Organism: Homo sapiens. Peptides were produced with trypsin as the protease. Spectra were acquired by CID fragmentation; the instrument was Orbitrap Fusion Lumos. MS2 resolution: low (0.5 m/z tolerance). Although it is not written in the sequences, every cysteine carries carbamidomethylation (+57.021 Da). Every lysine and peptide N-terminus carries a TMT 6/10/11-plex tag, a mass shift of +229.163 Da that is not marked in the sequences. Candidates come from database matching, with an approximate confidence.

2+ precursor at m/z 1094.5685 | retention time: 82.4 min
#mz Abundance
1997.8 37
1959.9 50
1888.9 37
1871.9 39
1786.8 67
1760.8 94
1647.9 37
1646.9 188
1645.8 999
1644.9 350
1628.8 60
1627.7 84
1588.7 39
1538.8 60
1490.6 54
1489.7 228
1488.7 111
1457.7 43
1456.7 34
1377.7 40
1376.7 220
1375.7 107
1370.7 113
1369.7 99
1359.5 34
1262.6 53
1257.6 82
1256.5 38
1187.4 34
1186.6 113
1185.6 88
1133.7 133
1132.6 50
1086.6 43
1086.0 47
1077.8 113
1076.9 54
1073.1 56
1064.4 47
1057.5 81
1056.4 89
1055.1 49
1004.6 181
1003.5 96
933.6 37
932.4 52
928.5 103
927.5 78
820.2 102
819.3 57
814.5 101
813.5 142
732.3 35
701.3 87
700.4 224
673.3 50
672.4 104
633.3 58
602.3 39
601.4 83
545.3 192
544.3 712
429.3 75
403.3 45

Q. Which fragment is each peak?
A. y3 = 403.3, b2 = 429.3, b3 = 544.3, b3+i = 545.3, b4 = 601.4, b4+i = 602.3, y5 = 633.3, a5 = 672.4, b5 = 700.4, b5+i = 701.3, y6 = 732.3, b6 = 813.5, y7 = 819.3, b7 = 927.5, y8 = 932.4, y8+i = 933.6, y9 = 1003.5, b8 = 1056.4, y10 = 1132.6, b9 = 1185.6, b10 = 1256.5, b11 = 1369.7, y12 = 1375.7, b12 = 1456.7, y13 = 1488.7, b13-NH3 = 1538.8, y15-NH3 = 1627.7, y15-NH3+i = 1628.8, y15 = 1644.9

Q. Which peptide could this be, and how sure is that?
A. AQDGVINEEALSVTELDR
Assignment confidence: 99%